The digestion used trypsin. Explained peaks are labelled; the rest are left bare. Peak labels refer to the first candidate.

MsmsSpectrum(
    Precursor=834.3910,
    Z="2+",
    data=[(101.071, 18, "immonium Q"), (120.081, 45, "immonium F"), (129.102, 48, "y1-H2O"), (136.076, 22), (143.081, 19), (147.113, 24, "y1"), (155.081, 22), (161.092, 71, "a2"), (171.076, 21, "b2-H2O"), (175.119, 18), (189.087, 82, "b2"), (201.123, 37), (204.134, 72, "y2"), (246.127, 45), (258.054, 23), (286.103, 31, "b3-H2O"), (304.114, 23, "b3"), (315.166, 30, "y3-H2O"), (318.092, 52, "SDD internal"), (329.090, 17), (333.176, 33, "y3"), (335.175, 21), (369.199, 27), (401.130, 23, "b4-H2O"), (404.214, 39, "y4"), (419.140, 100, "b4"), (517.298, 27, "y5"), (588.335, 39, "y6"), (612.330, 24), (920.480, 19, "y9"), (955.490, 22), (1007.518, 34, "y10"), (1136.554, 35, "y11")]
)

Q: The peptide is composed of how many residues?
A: Residue count: 16.

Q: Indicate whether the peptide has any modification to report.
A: No, none to report.

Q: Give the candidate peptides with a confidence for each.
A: TSDDIESGFQALAEGK
Chance of being right: 0.99
Not ruled out: none

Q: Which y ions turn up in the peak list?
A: y1, y2, y3, y4, y5, y6, y9, y10 and y11.